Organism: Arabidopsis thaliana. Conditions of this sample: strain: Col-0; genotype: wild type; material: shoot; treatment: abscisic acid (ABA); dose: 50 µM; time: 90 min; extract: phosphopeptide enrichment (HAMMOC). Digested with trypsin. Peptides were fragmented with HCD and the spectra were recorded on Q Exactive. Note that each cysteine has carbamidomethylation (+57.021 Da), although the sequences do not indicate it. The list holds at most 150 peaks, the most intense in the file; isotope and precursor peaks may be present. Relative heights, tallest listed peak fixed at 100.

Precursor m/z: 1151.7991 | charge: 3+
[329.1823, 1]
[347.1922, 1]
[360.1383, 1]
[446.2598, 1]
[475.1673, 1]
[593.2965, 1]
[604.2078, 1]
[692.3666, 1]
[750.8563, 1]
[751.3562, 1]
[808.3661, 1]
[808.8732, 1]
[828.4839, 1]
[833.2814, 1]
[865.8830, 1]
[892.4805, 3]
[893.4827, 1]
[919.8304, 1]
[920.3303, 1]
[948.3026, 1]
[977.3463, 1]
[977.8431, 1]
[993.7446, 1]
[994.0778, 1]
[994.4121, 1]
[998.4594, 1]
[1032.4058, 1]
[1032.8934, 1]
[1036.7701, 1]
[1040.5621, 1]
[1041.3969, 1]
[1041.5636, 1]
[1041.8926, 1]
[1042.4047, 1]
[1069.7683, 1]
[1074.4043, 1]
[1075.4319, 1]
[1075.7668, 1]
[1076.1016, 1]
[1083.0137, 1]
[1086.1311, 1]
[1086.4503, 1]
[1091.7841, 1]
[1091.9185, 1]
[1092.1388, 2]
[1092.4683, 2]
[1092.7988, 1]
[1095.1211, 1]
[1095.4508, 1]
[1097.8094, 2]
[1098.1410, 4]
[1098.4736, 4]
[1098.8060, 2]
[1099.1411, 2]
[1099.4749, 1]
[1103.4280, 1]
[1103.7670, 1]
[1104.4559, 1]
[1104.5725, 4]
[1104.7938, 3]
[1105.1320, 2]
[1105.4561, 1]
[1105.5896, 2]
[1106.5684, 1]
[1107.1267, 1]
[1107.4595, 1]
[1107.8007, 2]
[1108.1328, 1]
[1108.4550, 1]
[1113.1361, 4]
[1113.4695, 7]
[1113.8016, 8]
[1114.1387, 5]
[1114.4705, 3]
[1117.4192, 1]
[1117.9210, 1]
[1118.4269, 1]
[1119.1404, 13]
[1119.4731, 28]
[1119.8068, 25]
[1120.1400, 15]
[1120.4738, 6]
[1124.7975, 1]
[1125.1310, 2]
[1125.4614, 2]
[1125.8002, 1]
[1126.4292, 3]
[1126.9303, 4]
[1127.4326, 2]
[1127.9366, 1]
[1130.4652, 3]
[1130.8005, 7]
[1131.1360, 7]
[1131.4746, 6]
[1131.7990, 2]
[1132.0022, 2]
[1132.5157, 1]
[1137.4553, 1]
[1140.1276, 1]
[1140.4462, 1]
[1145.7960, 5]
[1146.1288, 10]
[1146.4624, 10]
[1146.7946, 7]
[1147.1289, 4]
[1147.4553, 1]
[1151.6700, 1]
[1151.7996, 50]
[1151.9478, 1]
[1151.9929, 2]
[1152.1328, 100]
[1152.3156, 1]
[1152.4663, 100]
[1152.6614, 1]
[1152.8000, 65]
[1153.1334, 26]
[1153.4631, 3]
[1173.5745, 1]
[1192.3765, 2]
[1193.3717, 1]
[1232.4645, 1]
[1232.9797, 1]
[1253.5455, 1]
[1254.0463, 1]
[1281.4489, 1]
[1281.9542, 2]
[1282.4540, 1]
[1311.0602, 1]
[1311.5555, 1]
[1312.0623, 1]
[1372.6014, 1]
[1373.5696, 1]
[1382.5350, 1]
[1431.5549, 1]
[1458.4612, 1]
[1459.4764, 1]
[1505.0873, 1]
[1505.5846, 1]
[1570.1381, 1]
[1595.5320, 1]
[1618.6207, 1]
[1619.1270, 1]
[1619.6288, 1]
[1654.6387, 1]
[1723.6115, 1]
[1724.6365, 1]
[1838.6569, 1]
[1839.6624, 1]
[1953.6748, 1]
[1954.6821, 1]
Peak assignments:
- 347.19: y3 +EAK
- 446.26: y4 +V
- 593.30: y5 +M[+15.9949]
- 692.37: y6 +V
- 892.48: y8 +SI
- 1104.57: y10 +PD
- 1372.60: y12 +TS[+79.9663]
- 750.86: y13^2 +K
- 808.37: y14^2 +D
- 865.88: y15^2 +D
- 998.46: y17^2 +HK
- 1253.55: y21^2
- 1311.06: y22^2 +D
- 360.14: b3 +TEE
- 475.17: b4 +D
- 604.21: b5 +E
- 833.28: b7 +ND
- 948.30: b8 +D
- 1192.38: b10 +ED
- 1458.46: b12 +HE
- 1595.53: b13 +H
- 1723.61: b14 +K
- 1838.66: b15 +D
- 919.83: b15^2
- 1953.67: b16 +D
- 977.35: b16^2
- 1041.40: b17^2 +K
- 1091.92: b18^2 +T
- 1281.45: b21^2 +S[+79.9663]PD
- 1618.62: b27^2
- 329.18: y3-18
- 828.48: y8-64
- 1040.56: y10-64
- 1173.57: y11-98
- 1032.41: b17-18^2
- 1032.89: b17-17^2
- 1126.43: b19-98^2
- 1232.46: b21-98^2
- 1119.14: parent-98^3
- 1130.47: parent-64^3
- 1145.80: parent-18^3
- 1151.80: parent^3
- 751.36: y13^2 iso1
- 808.87: y14^2 iso1
- 893.48: y8 iso1
- 920.33: b15^2 iso1
- 977.84: b16^2 iso1
- 1041.56: y10-64 iso1
- 1041.89: b17^2 iso1
- 1119.47: parent-98^3 iso1
- 1119.81: parent-98^3 iso2
- 1120.14: parent-98^3 iso3
- 1126.93: b19-98^2 iso1
- 1127.43: b19-98^2 iso2
- 1127.94: b19-98^2 iso3
- 1130.80: parent-64^3 iso1
- 1131.14: parent-64^3 iso2
- 1131.47: parent-64^3 iso3
- 1146.13: parent-18^3 iso1
- 1146.46: parent-18^3 iso2
- 1146.79: parent-18^3 iso3
- 1152.13: parent^3 iso1
- 1152.47: parent^3 iso2
- 1152.80: parent^3 iso3
- 1193.37: b10 iso1
- 1254.05: y21^2 iso1
- 1281.95: b21^2 iso1
- 1282.45: b21^2 iso2
- 1311.56: y22^2 iso1
- 1312.06: y22^2 iso2
- 1459.48: b12 iso1
- 1619.13: b27^2 iso1
- 1619.63: b27^2 iso2
- 1839.66: b15 iso1
- 1954.68: b16 iso1
Ranked matches:
1) TEEDENDDEDHEHKDDKTS[+79.9663]PDSIVM[+15.9949]VEAK: 99%
Modified residues: phosphorylation on S19 and oxidation on M25 | Neutral mass: 3452.375 Da | Residues the ladder does not order: T1-E3, N6-D7, E9-D10, H11-E12, P20-D21, S22-I23, A28-K29